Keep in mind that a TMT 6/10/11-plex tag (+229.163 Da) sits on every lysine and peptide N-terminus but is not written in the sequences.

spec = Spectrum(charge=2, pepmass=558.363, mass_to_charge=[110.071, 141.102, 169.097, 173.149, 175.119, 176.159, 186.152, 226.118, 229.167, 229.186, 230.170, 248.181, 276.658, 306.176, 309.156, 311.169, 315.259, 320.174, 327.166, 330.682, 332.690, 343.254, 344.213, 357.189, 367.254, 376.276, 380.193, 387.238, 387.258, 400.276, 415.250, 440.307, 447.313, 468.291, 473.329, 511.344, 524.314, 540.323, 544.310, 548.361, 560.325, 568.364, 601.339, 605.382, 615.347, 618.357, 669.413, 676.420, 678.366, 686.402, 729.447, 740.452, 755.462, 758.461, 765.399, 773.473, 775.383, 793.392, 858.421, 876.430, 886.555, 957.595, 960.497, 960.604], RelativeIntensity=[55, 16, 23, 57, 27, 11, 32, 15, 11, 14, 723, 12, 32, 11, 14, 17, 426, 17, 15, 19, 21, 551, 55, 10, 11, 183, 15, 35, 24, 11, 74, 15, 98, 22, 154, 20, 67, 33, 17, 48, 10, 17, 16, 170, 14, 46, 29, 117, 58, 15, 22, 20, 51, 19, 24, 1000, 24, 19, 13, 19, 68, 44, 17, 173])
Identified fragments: 376.28: y1, 447.31: y2, 548.36: y3, 605.38: y4, 676.42: y5, 773.47: y6, 387.24: y6++, 343.25: b1, 440.31: b2, 511.34: b3, 568.36: b4, 669.41: b5, 740.45: b6, 755.46: y6-H2O, 315.26: a1, 141.10: internal PA-CO, 169.10: internal PA, 226.12: internal PAG, 327.17: internal PAGT, 230.17: whole tag
Leading candidate: LPAGTAK, probability 99%
Elemental formula: C45[13C]8H92N10[15N]2O13 | Theoretical neutral mass: 1114.7116 Da | Cleavages seen: 6 of 6 | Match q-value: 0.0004 | Observed mass: 1114.711 Da

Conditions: The sample is from Canis lupus familiaris. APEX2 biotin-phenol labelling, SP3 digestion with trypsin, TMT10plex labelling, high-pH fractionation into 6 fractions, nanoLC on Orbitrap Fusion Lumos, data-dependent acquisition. The sample: strain: MDCK-II. Proteins were subjected to digestion with trypsin. What were the spectra measured on? Orbitrap Fusion Lumos.